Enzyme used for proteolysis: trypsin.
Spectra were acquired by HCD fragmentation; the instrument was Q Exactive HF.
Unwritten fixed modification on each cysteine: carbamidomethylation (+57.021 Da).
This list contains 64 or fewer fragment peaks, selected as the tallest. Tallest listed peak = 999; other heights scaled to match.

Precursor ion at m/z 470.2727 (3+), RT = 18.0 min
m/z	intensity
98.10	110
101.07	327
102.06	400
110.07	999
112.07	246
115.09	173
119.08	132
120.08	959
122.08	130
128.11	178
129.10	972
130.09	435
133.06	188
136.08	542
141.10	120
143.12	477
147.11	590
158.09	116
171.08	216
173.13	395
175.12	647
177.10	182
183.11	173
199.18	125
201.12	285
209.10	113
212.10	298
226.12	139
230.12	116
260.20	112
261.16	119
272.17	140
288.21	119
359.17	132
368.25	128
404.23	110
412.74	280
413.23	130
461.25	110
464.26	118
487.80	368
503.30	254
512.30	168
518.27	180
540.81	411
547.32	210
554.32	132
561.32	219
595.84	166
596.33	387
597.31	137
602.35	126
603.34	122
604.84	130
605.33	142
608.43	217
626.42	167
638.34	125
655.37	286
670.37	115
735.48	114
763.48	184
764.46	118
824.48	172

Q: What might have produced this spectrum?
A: VTQGPGLRPDQLK (0.99)

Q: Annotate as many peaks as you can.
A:
| m/z | ion |
|---|---|
| 147.11 | y1 |
| 260.20 | y2 |
| 512.30 | y9²⁺ |
| 540.81 | y10²⁺ |
| 604.84 | y11²⁺ |
| 655.37 | y12²⁺ |
| 201.12 | b2 |
| 129.10 | y1-H2O |
| 130.09 | y1-NH3 |
| 503.30 | y9-H2O²⁺ |
| 595.84 | y11-H2O²⁺ |
| 596.33 | y11-NH3²⁺ |
| 183.11 | b2-H2O |
| 173.13 | a2 |
| 212.10 | GPG internal |
| 101.07 | imm Q |